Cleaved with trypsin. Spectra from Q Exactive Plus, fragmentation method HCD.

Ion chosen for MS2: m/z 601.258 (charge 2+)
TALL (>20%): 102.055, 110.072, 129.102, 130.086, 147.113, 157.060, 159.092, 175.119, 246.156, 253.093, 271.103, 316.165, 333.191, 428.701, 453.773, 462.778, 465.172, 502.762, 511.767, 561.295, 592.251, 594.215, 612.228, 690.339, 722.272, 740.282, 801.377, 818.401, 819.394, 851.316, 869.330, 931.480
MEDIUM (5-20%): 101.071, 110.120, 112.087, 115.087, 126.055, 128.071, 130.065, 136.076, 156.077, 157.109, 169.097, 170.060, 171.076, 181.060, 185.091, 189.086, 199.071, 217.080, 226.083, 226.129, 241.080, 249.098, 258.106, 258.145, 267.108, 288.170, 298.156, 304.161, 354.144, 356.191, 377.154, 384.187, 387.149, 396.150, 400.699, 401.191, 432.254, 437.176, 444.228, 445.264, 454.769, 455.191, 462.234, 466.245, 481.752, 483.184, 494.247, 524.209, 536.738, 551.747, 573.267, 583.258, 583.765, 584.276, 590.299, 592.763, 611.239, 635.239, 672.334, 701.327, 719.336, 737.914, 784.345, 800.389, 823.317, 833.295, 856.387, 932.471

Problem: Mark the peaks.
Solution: imm Q 101.071 | a1 102.055 | imm H 110.072 | y1-H2O 129.102 | y1-NH3 130.086 | y1 147.113 | imm W 159.092 | a2 189.086 | b2-H2O 199.071 | b2 217.080 | internal EH-H2O 249.098 | internal EQ 258.106 | internal EH 267.108 | y2-NH3 316.165 | y2 333.191 | internal EQE 387.149 | internal EHE 396.150 | y6²⁺ 428.701 | y3-H2O 444.228 | a4 455.191 | y3 462.234 | b4-H2O 465.172 | b4 483.184 | internal EHEQ 524.209 | y8²⁺ 536.738 | y4-NH3 573.267 | y4 590.299 | prec-H2O²⁺ 592.251 | b5-H2O 594.215 | b5 612.228 | y5-H2O 701.327 | y5 719.336 | b6-H2O 722.272 | b6 740.282 | b7-H2O 851.316 | y6 856.387 | b7 869.330

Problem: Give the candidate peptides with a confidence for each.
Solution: ESEHEQEWK
Probability correct: 0.99
Runners-up: nothing close